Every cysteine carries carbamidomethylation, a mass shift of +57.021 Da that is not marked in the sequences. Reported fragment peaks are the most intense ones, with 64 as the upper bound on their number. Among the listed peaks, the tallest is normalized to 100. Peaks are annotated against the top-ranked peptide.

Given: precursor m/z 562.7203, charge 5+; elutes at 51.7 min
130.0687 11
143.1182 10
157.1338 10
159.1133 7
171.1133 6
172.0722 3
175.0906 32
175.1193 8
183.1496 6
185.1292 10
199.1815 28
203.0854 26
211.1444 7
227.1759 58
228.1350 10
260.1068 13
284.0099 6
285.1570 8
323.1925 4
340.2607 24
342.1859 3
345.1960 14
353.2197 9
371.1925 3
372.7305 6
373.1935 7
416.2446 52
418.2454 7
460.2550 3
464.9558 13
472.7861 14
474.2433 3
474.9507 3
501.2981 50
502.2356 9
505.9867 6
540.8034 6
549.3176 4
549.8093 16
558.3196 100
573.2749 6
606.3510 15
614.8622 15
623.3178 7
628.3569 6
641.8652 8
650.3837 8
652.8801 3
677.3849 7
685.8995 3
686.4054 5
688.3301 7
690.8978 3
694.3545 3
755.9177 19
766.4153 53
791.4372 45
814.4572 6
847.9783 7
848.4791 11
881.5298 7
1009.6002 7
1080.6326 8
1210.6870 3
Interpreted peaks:
y1+ 175.12
y4+ 418.25
y6++ 323.19
y7++ 372.73
y8++ 416.24
y9++ 472.79
y10++ 501.30
y11++ 558.32
y12++ 614.86
y13++ 650.38
y14++ 685.90
b2+ 203.09
b3+ 260.11
b4+ 373.19
b5+ 502.24
b6+ 573.27
b14++ 755.92
b15++ 791.44
b16++ 847.98
y6-NH3+ 628.36
y8-NH3+ 814.46
y11-H2O++ 549.32
y11-NH3++ 549.81
y12-NH3++ 606.35
y13-NH3++ 641.87
y14-NH3++ 677.38
a2+ 175.09
a4+ 345.20
a5+ 474.24
internal-GL-CO 143.12
internal-LA-CO 157.13
internal-GL 171.11
internal-NG 172.07
internal-PL-CO 183.15
internal-LA 185.13
internal-PL 211.14
internal-LN 228.14
internal-LNG 285.16
internal-PLM 342.19
internal-AGLE 371.19
b16++ isotope 848.48
Peptide: MAGLEAQKRPLMLAALNGLSVARVSGR (confidence 0.99)
Theoretical neutral mass: 2808.5579 Da | Bond coverage: 16 of 26 | Protein match: Tyrosine-protein phosphatase non-receptor type 14 (PTPN14, Q15678) | Order not shown by the fragments: M1-A2, Q7-L13, A22-R23, V24-G26

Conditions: Source organism: Homo sapiens. enzyme=trypsin. Precursors were fragmented using HCD.